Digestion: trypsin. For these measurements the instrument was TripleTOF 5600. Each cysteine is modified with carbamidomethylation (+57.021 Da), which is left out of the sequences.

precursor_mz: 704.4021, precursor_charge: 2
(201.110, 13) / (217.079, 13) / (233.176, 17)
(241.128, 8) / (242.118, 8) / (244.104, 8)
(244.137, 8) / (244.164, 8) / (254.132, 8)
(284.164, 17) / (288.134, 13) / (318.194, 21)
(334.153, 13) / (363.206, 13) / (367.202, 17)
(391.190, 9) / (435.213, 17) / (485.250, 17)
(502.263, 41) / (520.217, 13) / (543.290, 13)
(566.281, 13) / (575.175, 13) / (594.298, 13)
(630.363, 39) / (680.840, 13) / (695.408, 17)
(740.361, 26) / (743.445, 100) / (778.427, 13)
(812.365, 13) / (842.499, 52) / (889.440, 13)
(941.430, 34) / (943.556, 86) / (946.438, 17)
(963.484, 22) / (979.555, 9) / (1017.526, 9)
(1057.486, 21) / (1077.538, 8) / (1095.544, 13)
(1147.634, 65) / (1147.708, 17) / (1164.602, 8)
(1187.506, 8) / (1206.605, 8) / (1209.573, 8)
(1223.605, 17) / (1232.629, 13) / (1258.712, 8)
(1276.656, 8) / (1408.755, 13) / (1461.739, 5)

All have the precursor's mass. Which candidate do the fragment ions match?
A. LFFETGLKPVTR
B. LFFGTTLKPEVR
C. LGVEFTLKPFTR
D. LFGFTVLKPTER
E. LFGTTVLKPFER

The answer is D.

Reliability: 0.99
Peak annotations: 502.263 y4, 630.363 y5, 695.408 precursor-H2O(2+), 743.445 y6, 842.499 y7, 943.556 y8, 1147.634 y10